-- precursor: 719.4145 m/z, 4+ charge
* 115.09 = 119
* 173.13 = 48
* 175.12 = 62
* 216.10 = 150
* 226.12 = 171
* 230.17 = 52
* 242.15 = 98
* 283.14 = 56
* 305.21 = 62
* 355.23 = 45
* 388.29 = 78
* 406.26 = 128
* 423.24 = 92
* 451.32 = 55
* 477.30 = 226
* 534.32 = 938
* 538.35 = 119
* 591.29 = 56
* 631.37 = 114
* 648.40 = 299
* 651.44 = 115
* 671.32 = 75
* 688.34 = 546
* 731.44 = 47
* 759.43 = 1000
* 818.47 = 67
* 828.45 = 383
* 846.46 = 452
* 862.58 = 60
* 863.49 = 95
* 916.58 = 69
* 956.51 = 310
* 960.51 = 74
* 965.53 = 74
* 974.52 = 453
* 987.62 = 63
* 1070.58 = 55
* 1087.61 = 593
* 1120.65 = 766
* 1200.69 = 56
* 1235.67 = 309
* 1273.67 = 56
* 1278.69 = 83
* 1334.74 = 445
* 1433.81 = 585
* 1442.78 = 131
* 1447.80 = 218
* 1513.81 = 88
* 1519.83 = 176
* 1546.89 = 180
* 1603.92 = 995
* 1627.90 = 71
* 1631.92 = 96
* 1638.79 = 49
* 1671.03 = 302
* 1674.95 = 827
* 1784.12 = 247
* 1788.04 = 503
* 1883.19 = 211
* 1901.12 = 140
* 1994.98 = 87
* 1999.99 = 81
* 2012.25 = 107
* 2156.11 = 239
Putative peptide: [+304.2071]-TAGPQSQLLAGIVVDK[+304.2071]PPSTMR
Certainty: 99%
Other possibilities: none close
Calculated mass: 2873.6294 Da; Precursor error: -0.2 ppm; Share of listed intensity explained: 75%; Backbone bonds with an ion: 18 of 21; From protein: Gamma-adducin (Add3, Q62847); Protein positions: 518-539; Taxon: Rattus norvegicus; Measured neutral mass: 2873.629 Da
Fragment assignments: 175.12 is y1; 216.10 is internal QS; 226.12 is internal PQ; 242.15 is internal QL; 283.14 is internal GPQ; 305.21 is whole tag; 355.23 is internal QLL; 406.26 is b1; 477.30 is b2; 534.32 is b3; 591.29 is y5; 631.37 is b4; 671.32 is y6-17; 688.34 is y6; 731.44 is a5; 759.43 is b5; 818.47 is a6; 828.45 is b6-18; 846.46 is b6; 956.51 is b7-18; 974.52 is b7; 1070.58 is b8-17; 1087.61 is b8; 1120.65 is y7; 1200.69 is b9; 1235.67 is y8; 1334.74 is y9; 1433.81 is y10; 1546.89 is y11; 1603.92 is y12; 1674.95 is y13; 1788.04 is y14; 1901.12 is y15

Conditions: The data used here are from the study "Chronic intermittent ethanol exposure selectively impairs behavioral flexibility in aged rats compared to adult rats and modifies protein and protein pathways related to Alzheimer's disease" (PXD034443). The sample was sourced from Rattus norvegicus. Conditions of this sample: material: hippocampus; time: young adult (8 weeks old at start); tmt mix: ethanol gavage and water gavage rats; fraction: 14. The proteins underwent trypsin digestion. The instrument was Q Exactive HF.